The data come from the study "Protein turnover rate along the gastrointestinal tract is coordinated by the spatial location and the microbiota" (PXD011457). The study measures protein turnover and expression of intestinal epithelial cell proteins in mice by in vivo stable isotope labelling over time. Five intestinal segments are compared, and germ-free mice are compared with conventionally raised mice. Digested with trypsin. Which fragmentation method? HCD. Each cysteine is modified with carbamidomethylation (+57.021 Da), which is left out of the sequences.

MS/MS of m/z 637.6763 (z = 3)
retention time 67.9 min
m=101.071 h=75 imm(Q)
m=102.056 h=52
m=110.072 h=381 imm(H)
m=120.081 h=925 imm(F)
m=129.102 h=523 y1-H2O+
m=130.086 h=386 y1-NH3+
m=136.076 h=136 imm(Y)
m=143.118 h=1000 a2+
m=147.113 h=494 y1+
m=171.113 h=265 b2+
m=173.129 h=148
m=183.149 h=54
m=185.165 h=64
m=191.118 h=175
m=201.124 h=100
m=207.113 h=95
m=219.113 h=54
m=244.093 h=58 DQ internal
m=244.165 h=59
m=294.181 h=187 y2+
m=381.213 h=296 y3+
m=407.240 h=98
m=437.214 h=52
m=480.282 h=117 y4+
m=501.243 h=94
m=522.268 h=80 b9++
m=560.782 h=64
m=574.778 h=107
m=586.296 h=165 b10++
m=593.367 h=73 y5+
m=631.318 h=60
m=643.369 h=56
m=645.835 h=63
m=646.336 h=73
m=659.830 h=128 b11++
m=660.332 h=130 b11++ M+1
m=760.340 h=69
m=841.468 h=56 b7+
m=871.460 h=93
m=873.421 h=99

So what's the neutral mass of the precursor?
1910.007 Da = 3 × (m/z − 1.00728).

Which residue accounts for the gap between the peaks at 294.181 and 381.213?
The two peaks differ by 87.032; this matches serine (S), residue mass 87.032.

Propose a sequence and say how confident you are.
GILYRTHSDQFLVSFK (confidence 99%)

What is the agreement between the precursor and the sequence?
The theoretical value, m/z 637.6756, yields a relative error of +1.1 ppm.

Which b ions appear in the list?
b2, b7, b9, b10 and b11.